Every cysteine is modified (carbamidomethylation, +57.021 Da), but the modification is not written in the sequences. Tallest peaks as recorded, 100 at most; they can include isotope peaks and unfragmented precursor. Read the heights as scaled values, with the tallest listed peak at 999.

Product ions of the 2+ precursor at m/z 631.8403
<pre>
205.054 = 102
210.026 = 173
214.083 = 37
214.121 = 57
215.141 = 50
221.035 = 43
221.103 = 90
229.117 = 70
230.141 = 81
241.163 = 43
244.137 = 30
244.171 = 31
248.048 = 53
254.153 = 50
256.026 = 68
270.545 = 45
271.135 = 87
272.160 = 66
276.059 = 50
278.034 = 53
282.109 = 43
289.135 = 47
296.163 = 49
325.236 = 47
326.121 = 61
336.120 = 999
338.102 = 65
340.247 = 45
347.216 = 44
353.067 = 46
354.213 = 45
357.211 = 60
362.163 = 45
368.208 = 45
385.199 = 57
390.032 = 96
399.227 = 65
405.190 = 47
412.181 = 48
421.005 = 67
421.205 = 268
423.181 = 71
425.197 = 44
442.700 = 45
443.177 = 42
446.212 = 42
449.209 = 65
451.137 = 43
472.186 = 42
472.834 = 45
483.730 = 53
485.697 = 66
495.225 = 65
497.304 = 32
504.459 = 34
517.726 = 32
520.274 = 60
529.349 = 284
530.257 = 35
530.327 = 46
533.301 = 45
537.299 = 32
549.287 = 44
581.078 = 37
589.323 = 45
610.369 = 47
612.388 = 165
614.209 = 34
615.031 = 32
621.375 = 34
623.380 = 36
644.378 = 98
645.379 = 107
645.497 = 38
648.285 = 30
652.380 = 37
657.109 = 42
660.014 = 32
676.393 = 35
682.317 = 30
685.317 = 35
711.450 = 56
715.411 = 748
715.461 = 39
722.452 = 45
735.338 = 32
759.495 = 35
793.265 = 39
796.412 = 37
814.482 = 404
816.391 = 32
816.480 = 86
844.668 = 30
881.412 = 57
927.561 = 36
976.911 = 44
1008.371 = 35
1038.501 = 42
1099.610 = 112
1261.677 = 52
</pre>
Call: YGDLVADIQLR, 99%
Mods: none; Monoisotopic mass: 1261.6667 Da; Precursor mass error: -0.5 ppm; Share of listed intensity explained: 37%; Protein's organism: Saccharomyces cerevisiae; Neutral mass: 1261.666 Da; Residues the ladder does not order: G2-D3, I8-R11
Assigned peaks: 336.120 = b3; 399.227 = y7-17^2; 449.209 = b4; 529.349 = y4; 530.257 = b5-18; 644.378 = y5; 715.411 = y6; 814.482 = y7; 927.561 = y8; 1099.610 = y10

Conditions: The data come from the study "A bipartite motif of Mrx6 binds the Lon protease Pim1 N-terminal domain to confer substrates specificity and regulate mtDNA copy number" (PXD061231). The sample was taken from Saccharomyces cerevisiae. Sample conditions: material: mitochondria. Digestion of the proteins employed trypsin. Tandem mass spectra were obtained on impact II. Note that fragments of known charge are reported as if singly charged.